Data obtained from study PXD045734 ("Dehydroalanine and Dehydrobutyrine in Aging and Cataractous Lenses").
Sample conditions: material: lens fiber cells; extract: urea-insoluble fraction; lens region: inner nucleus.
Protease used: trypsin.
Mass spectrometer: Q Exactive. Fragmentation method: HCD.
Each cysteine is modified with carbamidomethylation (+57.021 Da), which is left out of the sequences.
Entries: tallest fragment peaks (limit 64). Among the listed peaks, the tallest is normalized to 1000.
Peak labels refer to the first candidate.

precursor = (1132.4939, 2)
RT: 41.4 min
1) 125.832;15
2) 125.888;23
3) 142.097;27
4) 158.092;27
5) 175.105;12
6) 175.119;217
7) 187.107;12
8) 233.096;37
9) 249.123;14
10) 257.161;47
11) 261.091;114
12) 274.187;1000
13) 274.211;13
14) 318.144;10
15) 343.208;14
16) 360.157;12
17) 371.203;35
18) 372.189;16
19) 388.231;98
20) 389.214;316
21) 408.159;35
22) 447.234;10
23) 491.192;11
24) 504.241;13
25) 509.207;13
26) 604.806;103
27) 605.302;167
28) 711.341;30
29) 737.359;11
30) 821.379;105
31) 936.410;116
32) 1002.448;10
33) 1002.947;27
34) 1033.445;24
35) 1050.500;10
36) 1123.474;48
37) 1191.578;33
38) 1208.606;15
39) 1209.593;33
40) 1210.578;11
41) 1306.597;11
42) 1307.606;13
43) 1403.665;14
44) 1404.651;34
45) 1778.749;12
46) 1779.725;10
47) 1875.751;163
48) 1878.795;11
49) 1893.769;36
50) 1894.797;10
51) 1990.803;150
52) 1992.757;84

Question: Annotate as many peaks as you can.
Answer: 175.12 y1 +R | 274.19 y2 +V | 389.21 y3 +N[Deamidated] | 504.24 y4 +D | 1209.59 y10 | 605.30 y10^2+ | 711.34 y12^2+ +PN[Deamidated] | 1002.45 y17^2+ | 261.09 b2 +ME | 408.16 b3 +F | 509.21 b4 +T | 1875.75 b16 | 1990.80 b17 +N[Deamidated] | 158.09 y1-17 | 257.16 y2-17 | 371.20 y3-18 | 372.19 y3-17 | 1191.58 y10-18 | 1306.60 y11-18 | 1307.61 y11-17 | 1403.67 y12-18 | 1404.65 y12-17 | 491.19 b4-18 | 233.10 a2 | 1123.47 prec-18^2+ | 187.11 int(VS) | 249.12 int(FT)

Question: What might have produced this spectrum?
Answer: MEFTSSCPN[Deamidated]VSERSFDN[Deamidated]VR (0.98)